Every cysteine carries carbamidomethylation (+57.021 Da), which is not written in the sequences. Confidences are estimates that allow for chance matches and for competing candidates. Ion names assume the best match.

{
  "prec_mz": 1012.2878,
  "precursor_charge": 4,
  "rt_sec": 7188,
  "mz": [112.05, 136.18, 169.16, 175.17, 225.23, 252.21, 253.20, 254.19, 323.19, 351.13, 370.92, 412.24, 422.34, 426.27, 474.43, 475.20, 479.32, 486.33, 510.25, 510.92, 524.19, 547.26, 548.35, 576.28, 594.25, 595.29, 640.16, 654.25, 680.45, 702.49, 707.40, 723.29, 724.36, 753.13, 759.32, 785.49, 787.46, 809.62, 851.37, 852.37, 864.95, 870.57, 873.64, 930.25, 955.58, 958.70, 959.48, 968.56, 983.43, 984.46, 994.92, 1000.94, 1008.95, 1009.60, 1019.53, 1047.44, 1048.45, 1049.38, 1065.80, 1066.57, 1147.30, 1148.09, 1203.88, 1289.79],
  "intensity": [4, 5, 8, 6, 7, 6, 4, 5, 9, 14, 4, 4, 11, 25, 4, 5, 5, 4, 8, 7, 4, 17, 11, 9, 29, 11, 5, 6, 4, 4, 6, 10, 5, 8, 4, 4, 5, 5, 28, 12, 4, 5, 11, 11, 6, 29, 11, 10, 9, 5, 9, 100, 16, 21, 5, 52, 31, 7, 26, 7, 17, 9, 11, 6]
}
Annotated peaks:
175.17 y1
547.26 y5
759.32 y7
753.13 y14(2+)
809.62 y15(2+)
873.64 y16(2+)
1008.95 y19(2+)
1147.30 y21(2+)
1203.88 y22(2+)
1289.79 y24(2+)
968.56 y28(3+)
1000.94 y29(3+)
576.28 b5
723.29 b6
851.37 b7
426.27 b7(2+)
1047.44 b9
524.19 b9(2+)
112.05 a1
225.23 a2
1019.53 a9
958.70 y18(2+) or b18(2+)
136.18 imm. Y
724.36 b6+i
852.37 b7+i
1048.45 b9+i
ID: [Delta:H(2)C(2)]-ILDAHM[Oxidation]QPVPPGVAGDLYLTGIQLAQGYLGRPDLTASR [75%]
Measured neutral mass: 4045.122 Da

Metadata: The sample was obtained from Salmonella phage SPN3US. Enzyme used for proteolysis: trypsin. Analysis was carried out on Orbitrap Fusion Lumos. Fragment tolerance: 0.5 m/z.